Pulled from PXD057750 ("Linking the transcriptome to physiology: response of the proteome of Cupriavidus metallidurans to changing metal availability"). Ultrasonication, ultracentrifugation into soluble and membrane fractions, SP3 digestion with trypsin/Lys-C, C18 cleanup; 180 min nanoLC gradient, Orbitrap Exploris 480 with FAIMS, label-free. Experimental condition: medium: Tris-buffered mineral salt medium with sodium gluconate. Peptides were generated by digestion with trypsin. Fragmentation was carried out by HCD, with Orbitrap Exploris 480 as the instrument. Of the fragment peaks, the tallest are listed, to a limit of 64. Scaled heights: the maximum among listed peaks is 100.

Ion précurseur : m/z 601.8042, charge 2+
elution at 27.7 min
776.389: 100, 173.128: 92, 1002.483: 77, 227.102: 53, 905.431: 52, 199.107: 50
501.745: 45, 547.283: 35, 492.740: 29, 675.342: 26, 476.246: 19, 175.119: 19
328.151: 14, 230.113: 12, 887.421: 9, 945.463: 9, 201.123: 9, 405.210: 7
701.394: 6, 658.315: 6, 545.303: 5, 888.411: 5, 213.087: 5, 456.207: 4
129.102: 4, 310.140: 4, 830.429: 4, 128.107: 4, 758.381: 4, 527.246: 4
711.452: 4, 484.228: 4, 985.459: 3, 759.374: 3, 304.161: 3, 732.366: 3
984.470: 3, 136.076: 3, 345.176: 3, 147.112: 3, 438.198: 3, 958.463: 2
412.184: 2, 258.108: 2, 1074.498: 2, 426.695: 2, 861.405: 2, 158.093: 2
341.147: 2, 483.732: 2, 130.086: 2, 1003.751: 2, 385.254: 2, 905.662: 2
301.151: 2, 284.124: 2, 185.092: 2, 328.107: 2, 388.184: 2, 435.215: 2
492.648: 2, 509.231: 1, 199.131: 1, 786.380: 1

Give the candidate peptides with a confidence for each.
SIPETQAATER
Probability: 0.99

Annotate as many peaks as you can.
* 158.093 = y(1)-NH3
* 173.128 = a(2)
* 175.119 = y(1)
* 199.107 = int(PE-CO)
* 201.123 = b(2)
* 227.102 = int(PE)
* 230.113 = int(TQ)
* 301.151 = int(TQA)
* 304.161 = y(2)
* 310.140 = int(PET-H2O)
* 328.151 = int(PET)
* 388.184 = y(3)-NH3
* 405.210 = y(3)
* 456.207 = int(PETQ)
* 476.246 = y(4)
* 492.740 = y(9)-H2O 2+
* 501.745 = y(9) 2+
* 527.246 = int(PETQA)
* 547.283 = y(5)
* 658.315 = y(6)-NH3
* 675.342 = y(6)
* 758.381 = y(7)-H2O
* 776.389 = y(7)
* 887.421 = y(8)-H2O
* 888.411 = y(8)-NH3
* 905.431 = y(8)
* 984.470 = y(9)-H2O
* 985.459 = y(9)-NH3
* 1002.483 = y(9)